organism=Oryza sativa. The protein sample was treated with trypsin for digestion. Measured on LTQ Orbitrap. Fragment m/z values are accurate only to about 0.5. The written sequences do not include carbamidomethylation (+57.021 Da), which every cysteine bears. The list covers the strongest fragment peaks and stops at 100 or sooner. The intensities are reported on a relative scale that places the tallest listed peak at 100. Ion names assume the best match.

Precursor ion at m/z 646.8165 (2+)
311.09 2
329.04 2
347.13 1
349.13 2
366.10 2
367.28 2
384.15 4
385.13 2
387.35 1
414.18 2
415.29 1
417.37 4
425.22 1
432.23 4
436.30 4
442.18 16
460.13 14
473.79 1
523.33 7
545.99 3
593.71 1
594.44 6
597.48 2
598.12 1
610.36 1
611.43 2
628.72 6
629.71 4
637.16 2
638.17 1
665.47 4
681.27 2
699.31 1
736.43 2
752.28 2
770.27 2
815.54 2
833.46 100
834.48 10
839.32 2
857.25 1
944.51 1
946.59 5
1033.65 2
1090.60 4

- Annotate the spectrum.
  833.46 [y9] | 442.18 [b5-H2O] | 460.13 [b5] | 834.48 [y9 13C] | 523.33 [y5] | 594.44 [y6] | 946.59 [y10] | 417.37 [y9++] | 665.47 [y7] | 436.30 [y4] | 432.23 [a5] | 545.99 [y12++] | 736.43 [y8] | 349.13 [y3] | 681.27 [b8-H2O] | 944.51 [b11]

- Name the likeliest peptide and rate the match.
  AMGSLPAAASSSSR
Conf.: 0.99
Other contenders: none found

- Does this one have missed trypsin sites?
  It has none.

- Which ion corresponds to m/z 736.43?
  m/z 736.43, ion y8, the last 8 residues (AAASSSSR), charge 1+.

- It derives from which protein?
  4-coumarate--CoA ligase (Os01g0342900, Q0JN07), residues 570 to 583.